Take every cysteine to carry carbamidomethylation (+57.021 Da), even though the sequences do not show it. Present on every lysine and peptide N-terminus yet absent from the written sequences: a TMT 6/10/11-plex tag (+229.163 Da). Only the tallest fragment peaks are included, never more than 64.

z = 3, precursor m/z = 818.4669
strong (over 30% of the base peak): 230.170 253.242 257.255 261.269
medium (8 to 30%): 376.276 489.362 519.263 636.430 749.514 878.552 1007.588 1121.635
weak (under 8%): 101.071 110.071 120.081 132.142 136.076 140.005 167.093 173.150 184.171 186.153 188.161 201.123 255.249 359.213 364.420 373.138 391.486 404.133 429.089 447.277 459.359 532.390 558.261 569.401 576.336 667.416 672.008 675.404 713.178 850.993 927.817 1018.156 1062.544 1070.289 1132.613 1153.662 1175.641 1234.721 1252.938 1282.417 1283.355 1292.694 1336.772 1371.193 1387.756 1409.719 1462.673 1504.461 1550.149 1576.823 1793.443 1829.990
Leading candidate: SSDKNQTLNEELFLK
Match confidence: high
Competing matches: n/a
Chemical formula: C100[13C]12H184N23[15N]3O34
Theoretical neutral mass: 2452.3782 Da
Explained intensity: 29%
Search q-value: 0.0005
Order taken from the database: S1-D3, K4-T7
Matched peaks:
mz,ion
101.071,immonium Q
120.081,immonium F
230.170,whole tag
373.138,internal NEE
376.276,y1
489.362,y2
519.263,b3
636.430,y3
749.514,y4
878.552,y5
1007.588,y6
1121.635,y7
1234.721,y8

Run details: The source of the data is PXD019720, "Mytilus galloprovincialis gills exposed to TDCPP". Sample: Mytilus galloprovincialis. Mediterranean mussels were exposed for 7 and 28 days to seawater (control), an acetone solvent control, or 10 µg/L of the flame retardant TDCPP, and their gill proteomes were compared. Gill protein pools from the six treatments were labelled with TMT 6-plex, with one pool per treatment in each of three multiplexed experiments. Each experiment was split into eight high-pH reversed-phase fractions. Experimental condition: run type: fraction series; material: gills; mixed conditions: control, solvent control (acetone) and TDCPP 10 µg/L at 7 and 28 days; extract: high pH reversed-phase peptide fraction; fraction: fraction 5. The peptides come from proteins digested with trypsin. Run on LTQ Orbitrap Elite.